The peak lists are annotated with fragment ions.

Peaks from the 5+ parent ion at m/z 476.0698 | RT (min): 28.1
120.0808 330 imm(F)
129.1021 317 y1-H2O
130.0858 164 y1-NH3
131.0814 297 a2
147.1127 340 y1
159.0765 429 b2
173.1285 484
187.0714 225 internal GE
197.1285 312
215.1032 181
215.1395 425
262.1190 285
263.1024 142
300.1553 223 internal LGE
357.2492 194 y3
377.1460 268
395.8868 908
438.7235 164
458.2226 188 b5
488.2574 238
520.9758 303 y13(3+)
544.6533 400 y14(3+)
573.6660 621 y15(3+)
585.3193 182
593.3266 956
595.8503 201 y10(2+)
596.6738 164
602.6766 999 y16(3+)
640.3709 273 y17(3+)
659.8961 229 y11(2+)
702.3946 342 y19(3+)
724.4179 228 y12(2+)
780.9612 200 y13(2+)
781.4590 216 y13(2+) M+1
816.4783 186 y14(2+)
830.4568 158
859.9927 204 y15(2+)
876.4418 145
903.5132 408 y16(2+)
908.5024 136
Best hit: ASLGEISSALEKHFGRHKAPIK [high]
Modifications: none
Elemental formula: C106H174N32O30
Calculated monoisotopic mass: 2375.3074 Da
Explained intensity: 59%
From protein: methylmalonyl-CoA mutase (Amuc_1983, B2UNS8)
Position in protein: 529-550
Precursor neutral mass: 2375.313 Da

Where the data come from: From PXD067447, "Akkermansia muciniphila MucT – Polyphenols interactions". The sample was prepared from Akkermansia muciniphila ATCC BAA-835. The sample: strain: MucT (ATCC BAA-835); material: cells; medium: basal medium; treatment: vehicle control; time: 21 h. Cleavage enzyme: trypsin. Acquisition details: instrument Orbitrap Exploris 480, fragmentation HCD.